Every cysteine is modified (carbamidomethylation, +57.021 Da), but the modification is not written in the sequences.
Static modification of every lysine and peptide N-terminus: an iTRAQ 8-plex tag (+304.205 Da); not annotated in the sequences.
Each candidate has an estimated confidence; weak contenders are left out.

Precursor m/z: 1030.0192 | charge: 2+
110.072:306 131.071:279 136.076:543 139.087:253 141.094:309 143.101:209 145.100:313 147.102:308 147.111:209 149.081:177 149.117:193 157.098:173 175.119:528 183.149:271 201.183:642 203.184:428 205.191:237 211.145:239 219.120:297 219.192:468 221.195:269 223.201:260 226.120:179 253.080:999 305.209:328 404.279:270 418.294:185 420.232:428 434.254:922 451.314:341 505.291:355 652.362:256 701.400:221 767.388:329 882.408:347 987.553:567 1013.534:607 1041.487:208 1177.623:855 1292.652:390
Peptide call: EAFN(deam)N(deam)AYLELGGLGER
Confidence in the match: 0.85
Mods: deamidation on N4 and deamidation on N5 | Elemental formula: C84[13C]7H139N22[15N]O31 | Theoretical neutral mass: 2058.0213 Da | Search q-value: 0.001 | Observed mass: 2058.024 Da | Order not fixed by the main ion series: A6-E9, L10-E15
Ion assignments: b1 = 434.254, y11 = 1177.623, Y immonium = 136.076, y1 = 175.119, y12 = 1292.652, b2 = 505.291, b5 = 882.408, b4 = 767.388, b3 = 652.362, y7 = 701.400

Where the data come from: Species of origin: Penaeus vannamei. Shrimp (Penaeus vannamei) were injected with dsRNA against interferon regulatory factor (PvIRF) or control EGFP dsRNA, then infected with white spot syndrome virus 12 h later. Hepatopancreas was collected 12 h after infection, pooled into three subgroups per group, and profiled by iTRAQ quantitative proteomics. Experimental condition: material: hepatopancreas; treatment: white spot syndrome virus infection; time: 12 h post infection. Proteins were cut into peptides with trypsin. The mass spectrometer used for acquisition was Q Exactive HF.